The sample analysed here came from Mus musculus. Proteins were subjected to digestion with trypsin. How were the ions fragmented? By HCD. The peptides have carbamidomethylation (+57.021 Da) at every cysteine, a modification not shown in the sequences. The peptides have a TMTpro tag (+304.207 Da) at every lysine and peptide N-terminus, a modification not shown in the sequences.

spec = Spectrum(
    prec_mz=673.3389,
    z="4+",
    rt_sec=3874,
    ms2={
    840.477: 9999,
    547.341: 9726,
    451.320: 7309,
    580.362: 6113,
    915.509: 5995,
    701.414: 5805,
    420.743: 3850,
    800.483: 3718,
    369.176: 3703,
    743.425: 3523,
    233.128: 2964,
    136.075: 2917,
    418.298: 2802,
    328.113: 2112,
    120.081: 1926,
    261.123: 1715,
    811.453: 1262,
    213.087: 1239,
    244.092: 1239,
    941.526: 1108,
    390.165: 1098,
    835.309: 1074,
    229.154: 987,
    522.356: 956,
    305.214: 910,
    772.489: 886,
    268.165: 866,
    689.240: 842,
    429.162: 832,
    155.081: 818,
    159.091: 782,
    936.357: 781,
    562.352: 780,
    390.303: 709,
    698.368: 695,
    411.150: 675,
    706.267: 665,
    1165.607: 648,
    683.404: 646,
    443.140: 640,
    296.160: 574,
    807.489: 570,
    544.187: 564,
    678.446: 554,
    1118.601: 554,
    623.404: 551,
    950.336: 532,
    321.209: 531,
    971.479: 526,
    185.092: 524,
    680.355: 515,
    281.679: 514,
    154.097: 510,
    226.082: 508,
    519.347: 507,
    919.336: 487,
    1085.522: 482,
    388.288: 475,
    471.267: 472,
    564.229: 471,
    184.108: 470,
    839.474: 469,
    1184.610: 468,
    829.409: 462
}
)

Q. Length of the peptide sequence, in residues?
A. It contains 18 residues.

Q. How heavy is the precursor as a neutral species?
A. First m/z − 1.00728, then × 4: 2689.326 Da.

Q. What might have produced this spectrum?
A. IEPGVDPDDTYNETPYEK, probability 99%

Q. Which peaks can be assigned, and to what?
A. {"y1": 451.32, "y2": 580.36, "y3": 743.43, "y4": 840.48, "y4++": 420.74, "y5": 941.53, "y5++": 471.27, "y7": 1184.61, "b1": 418.30, "b2": 547.34, "b4": 701.41, "b5": 800.48, "b6": 915.51, "y2-H2O": 562.35, "y2-H2O++": 281.68, "b4-H2O": 683.40, "a1": 390.30, "a2": 519.35, "a5": 772.49, "int PG": 155.08, "int DP-CO": 185.09, "int DP": 213.09, "int NE-H2O": 226.08, "int PY-CO": 233.13, "int NE": 244.09, "int PY": 261.12, "int DPD": 328.11, "int PGVD": 369.18, "int PYE": 390.17, "int PDDT": 429.16, "int DPDD": 443.14, "int PDDTYN": 706.27, "imm(Y)": 136.08, "cleaved tag": 305.21}